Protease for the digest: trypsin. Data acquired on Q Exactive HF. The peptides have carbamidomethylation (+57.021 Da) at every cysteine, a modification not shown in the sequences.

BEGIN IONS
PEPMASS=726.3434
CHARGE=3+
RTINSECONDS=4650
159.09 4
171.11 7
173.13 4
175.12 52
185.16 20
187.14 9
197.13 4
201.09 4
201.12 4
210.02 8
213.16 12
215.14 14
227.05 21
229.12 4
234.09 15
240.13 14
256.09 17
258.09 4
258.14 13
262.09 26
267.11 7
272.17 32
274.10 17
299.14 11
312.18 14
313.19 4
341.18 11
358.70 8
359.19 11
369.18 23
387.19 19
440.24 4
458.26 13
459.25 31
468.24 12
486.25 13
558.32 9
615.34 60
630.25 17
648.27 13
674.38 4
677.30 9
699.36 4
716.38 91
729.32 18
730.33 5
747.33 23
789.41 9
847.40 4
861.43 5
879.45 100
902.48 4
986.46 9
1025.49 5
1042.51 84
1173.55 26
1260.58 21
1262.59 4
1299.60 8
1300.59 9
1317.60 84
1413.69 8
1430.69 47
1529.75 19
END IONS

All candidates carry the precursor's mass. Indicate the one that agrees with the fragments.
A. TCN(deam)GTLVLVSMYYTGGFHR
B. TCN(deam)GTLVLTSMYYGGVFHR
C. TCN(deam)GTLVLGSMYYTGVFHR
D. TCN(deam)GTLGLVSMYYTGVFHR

The answer is C, TCN(deam)GTLVLGSMYYTGVFHR.

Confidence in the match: 0.95
What each peak is:
  171.11 int(LG)
  175.12 y(1)
  185.16 int(LV-CO)
  187.14 int(TL-CO)
  197.13 int(TL-H2O)
  213.16 int(LV)
  215.14 int(TL)
  234.09 a(2)
  240.13 int(LGS-H2O)
  256.09 int(N(deam)GT-H2O)
  258.14 int(LGS)
  262.09 b(2)
  274.10 int(N(deam)GT)
  312.18 y(2)
  358.70 y(6)^2
  387.19 int(N(deam)GTL)
  459.25 y(3)
  558.32 y(4)
  615.34 y(5)
  630.25 b(6)-H2O
  648.27 b(6)
  699.36 y(6)-NH3
  716.38 y(6)
  729.32 b(7)-H2O
  747.33 b(7)
  879.45 y(7)
  986.46 b(10)-H2O
  1025.49 y(8)-NH3
  1042.51 y(8)
  1173.55 y(9)
  1260.58 y(10)
  1299.60 y(11)-H2O
  1317.60 y(11)
  1430.69 y(12)
  1529.75 y(13)